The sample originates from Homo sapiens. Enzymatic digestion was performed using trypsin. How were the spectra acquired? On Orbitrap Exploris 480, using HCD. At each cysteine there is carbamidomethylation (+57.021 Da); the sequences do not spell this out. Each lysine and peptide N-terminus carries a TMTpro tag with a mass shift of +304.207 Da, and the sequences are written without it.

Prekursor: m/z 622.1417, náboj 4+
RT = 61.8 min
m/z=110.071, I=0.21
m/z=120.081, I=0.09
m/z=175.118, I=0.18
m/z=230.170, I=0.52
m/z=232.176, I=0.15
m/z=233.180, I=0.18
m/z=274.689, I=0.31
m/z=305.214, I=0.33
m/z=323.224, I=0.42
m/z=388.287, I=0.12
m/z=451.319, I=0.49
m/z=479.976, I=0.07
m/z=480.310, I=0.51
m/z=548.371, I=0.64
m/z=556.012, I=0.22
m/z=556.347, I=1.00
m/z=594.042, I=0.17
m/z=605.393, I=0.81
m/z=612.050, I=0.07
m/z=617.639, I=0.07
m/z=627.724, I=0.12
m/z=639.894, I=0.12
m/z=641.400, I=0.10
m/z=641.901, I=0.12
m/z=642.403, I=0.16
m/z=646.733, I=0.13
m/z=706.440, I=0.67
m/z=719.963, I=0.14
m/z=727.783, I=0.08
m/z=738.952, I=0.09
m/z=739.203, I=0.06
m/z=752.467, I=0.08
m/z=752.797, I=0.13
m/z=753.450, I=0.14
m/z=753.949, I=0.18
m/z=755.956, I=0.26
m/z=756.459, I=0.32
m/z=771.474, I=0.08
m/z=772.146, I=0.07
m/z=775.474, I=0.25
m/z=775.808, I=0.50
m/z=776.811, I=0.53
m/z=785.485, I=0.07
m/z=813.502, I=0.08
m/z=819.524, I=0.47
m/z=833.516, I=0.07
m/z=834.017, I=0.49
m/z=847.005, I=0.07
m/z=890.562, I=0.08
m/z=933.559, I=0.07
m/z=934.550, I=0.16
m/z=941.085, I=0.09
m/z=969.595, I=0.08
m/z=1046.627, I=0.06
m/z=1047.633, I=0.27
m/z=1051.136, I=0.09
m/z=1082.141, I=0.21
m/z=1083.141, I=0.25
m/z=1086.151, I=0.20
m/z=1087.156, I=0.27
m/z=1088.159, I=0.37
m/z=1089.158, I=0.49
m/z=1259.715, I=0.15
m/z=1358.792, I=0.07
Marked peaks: y1 = 451.319; y2 = 548.371; y2^2 = 274.689; y3 = 605.393; y4 = 706.440; y5 = 819.524; y6 = 934.550; y7 = 1047.633; y9 = 1259.715; b5^2 = 719.963; b5^3 = 480.310; b7^2 = 834.017; b7^3 = 556.347; b8^2 = 890.562; b8^3 = 594.042; b9^2 = 941.085; b9^3 = 627.724; b10^2 = 969.595; b10^3 = 646.733; p-18^4 = 617.639; whole tag = 305.214
Top hit: GKKPDIDITGPK
Estimated confidence: 99%
Other possibilities: -
Formula: C88[13C]28H197N19[15N]8O30
Theoretical neutral mass: 2484.5422 Da
Protein: Neuroblast differentiation-associated protein AHNAK (AHNAK, Q09666)
Protein positions: 3373-3384